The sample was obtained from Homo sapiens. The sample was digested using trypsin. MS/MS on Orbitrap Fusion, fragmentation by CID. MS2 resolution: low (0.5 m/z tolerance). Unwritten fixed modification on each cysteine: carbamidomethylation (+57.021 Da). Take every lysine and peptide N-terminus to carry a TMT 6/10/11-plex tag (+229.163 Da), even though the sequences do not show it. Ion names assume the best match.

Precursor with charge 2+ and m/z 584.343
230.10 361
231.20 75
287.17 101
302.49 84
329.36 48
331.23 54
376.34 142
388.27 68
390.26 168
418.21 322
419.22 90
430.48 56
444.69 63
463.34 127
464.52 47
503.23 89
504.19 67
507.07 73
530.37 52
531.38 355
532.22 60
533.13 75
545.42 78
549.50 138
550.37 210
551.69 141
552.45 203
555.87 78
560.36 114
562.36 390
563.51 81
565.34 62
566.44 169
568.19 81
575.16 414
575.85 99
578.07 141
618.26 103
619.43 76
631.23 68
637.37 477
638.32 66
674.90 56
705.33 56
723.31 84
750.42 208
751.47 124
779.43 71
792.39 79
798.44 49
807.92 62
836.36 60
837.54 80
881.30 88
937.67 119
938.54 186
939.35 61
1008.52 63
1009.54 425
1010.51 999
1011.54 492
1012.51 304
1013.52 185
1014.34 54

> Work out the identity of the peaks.
376.34 y1, 463.34 y2, 550.37 y3, 637.37 y4, 750.42 y5, 287.17 b1, 418.21 b2, 531.38 b3, 618.26 b4, 705.33 b5, 792.39 b6, 390.26 a2, 503.23 a3, 575.16 precursor-H2O^2, 419.22 b2+i, 464.52 y2+i, 532.22 b3+i, 638.32 y4+i, 751.47 y5+i

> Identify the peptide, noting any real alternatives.
GMISSSK
Estimated confidence: confident, 99%